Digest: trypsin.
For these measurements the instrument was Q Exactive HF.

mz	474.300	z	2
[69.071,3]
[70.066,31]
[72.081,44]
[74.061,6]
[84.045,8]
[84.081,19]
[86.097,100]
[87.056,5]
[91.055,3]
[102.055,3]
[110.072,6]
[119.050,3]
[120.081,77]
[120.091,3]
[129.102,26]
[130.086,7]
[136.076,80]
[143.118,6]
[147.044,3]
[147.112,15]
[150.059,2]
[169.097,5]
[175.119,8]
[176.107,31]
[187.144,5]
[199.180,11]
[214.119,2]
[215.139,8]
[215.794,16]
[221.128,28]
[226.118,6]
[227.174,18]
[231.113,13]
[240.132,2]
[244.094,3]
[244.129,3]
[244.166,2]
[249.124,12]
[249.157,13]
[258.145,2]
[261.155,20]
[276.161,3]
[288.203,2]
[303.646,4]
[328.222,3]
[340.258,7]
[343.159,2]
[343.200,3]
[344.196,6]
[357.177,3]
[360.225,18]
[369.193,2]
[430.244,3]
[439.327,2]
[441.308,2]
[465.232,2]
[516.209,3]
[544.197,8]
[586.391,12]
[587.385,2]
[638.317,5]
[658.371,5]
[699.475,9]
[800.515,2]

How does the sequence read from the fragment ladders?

Precursor at m/z 474.300 and 2+, hence neutral mass 946.585 Da.

y ladder (C-terminus first), start = water + proton (19.018):
y1 147.112: +128.094 = K
y2 261.155: +114.043 = N
y3 360.225: +99.070 = V
y5 586.391: +226.166 = tentatively L/I + L/I
y6 699.475: +113.084 = L/I
y7 800.515: +101.040 = T
Last y ion to MH+: 147.08 = F

Partial sequence: FTL[226.166 Da]VNK. Read L as L or I.

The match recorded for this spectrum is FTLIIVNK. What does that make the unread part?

226.166 = II (calculated 226.168)
Whole peptide: calculated 946.585 Da, measured 946.585.

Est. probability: 0.99
Ion assignments: 147.112 (y1 +K), 261.155 (y2 +N), 360.225 (y3 +V), 586.391 (y5 +II), 699.475 (y6 +L), 800.515 (y7 +T), 249.124 (b2 +FT), 129.102 (y1-H2O), 130.086 (y1-NH3), 244.129 (y2-NH3), 343.200 (y3-NH3), 231.113 (b2-H2O), 344.196 (b3-H2O), 221.128 (a2), 187.144 (internal TL-CO), 199.180 (internal LI-CO), 214.119 (internal VN), 215.139 (internal TL), 227.174 (internal LI), 328.222 (internal TLI), 340.258 (internal LII), 439.327 (internal LIIV), 441.308 (internal TLII), 72.081 (immonium V), 74.061 (immonium T), 84.081 (immonium K-NH3), 86.097 (immonium L/I), 87.056 (immonium N), 120.081 (immonium F)